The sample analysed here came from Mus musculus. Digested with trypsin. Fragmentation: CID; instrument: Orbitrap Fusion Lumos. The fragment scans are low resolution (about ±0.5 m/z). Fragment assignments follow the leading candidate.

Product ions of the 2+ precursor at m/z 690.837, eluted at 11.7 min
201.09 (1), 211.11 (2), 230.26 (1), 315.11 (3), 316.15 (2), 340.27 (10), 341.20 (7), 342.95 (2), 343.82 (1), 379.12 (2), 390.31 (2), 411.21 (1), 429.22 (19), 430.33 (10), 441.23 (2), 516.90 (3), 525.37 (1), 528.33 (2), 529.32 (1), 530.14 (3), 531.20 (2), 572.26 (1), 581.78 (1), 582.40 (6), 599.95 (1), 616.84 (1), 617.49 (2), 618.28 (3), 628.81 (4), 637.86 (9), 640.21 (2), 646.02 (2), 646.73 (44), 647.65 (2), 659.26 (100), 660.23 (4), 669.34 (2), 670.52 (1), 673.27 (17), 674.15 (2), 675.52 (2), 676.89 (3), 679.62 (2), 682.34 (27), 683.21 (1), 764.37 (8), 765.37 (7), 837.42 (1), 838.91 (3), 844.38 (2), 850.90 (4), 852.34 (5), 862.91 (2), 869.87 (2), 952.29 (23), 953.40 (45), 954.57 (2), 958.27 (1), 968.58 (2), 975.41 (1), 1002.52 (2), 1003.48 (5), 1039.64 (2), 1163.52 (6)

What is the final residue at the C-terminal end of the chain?
Alanine, symbol A.

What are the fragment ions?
{"y5": 530.14, "b1 +[TMT6plex]-C[Carbamidomethyl]": 390.31, "b5": 764.37, "b7 +ST": 952.29, "y3-NH3": 315.11, "y4 or b2-H2O": 429.22}

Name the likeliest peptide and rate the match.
{"[TMT6plex]-C[Carbamidomethyl]GPGYSTPLEA": 0.99}

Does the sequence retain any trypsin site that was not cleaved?
No site was missed.